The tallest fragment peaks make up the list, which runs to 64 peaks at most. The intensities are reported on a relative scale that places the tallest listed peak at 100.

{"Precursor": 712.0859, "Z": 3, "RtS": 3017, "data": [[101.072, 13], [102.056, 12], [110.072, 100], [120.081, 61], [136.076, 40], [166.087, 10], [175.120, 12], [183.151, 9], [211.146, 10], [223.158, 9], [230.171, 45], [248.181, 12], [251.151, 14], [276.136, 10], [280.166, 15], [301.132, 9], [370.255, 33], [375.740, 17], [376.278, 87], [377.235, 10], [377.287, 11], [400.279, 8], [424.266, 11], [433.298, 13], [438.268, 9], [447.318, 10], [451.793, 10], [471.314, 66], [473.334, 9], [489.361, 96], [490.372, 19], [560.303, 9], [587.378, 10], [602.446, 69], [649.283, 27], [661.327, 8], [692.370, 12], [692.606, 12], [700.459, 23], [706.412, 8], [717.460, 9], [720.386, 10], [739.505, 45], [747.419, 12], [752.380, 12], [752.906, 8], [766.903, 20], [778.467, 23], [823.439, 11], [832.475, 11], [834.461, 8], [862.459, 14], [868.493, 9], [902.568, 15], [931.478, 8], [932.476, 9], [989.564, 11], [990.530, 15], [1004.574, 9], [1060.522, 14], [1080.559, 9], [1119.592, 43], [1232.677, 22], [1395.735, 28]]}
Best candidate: (+229.16)-GLAPD(-18.01)LPEDLYHLIK(+229.16)
Conf.: probable, 85%
Modified residues: a TMT 6/10/11-plex tag on the N-terminus, dehydration on D5 and a TMT 6/10/11-plex tag on K15
Chemical formula: C95[13C]8H162N20[15N]2O26
Theoretical neutral mass: 2133.2240 Da
Bonds covered: 10 of 14
Order not fixed by the main ion series: G1-L2, P4-L6, P7-E8
Assigned peaks:
* 102.06 = Imm-E
* 110.07 = Imm-H
* 136.08 = Imm-Y
* 183.15 = int LP-CO
* 211.15 = int LP
* 223.16 = int HL-CO
* 230.17 = whole tag
* 251.15 = int HL
* 301.13 = int YH
* 370.26 = y4++
* 376.28 = y1
* 400.28 = b2
* 451.79 = y5++
* 471.31 = b3
* 489.36 = y2
* 602.45 = y3
* 649.28 = int PD(-18.01)LPED
* 706.41 = precursor-NH3+++
* 739.51 = y4
* 766.90 = b12++
* 778.47 = b6
* 823.44 = b13++
* 832.48 = y12++
* 902.57 = y5
* 1004.57 = b8
* 1119.59 = b9
* 1232.68 = b10
* 1395.74 = b11

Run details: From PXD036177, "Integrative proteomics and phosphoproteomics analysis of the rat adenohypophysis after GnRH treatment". The biological material was derived from Rattus norvegicus. Experimental condition: material: adenohypophysis; multiplexed conditions: negative control and GnRH (gonadorelin) treated. Digestion enzyme: trypsin. The spectra come from Q Exactive HF, and fragmentation was by HCD.